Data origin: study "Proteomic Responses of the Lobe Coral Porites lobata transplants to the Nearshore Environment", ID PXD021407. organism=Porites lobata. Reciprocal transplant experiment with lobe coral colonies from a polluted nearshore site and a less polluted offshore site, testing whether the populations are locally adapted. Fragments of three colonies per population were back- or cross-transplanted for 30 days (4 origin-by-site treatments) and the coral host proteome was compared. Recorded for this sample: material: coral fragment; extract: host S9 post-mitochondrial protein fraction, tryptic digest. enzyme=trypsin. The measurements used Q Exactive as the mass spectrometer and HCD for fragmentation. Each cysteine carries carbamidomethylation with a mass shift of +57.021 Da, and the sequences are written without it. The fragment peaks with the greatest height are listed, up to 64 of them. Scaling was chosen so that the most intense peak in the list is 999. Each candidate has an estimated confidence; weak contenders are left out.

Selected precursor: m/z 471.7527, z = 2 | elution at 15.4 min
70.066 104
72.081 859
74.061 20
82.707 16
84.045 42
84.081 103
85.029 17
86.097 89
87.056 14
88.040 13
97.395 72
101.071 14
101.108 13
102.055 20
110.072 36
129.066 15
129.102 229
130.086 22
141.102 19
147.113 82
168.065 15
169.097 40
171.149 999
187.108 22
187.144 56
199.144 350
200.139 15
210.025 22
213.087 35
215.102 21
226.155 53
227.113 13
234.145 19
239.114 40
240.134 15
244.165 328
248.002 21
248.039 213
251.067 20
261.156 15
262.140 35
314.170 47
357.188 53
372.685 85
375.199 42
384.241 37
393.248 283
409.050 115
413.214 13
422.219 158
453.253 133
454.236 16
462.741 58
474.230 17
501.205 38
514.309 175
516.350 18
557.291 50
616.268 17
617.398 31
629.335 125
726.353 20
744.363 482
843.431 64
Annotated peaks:
* 147.113 = y1
* 244.165 = y2
* 514.309 = y5
* 629.335 = y6
* 744.363 = y7
* 372.685 = y7²⁺
* 843.431 = y8
* 422.219 = y8²⁺
* 199.144 = b2
* 314.170 = b3
* 129.102 = y1-H2O
* 130.086 = y1-NH3
* 226.155 = y2-H2O
* 726.353 = y7-H2O
* 413.214 = y8-H2O²⁺
* 171.149 = a2
* 187.108 = internal VD-CO
* 215.102 = internal VD
* 70.066 = P immonium
* 72.081 = V immonium
* 84.081 = K-NH3 immonium
* 88.040 = D immonium
* 101.108 = K immonium
Putative peptide: VVDDGGRPK
Confidence: 99%
PTMs: none | Chemical formula: C39H67N13O14 | Calculated monoisotopic mass: 941.4930 Da | Intensity explained: 70% | Cleavages seen: 6 of 8 | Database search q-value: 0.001 | Protein: Heat shock protein 70 (PLOB_00036276, A0ABN8P3B1) | Residues: 93-101 | Organism: Porites lobata | Measured neutral mass: 941.491 Da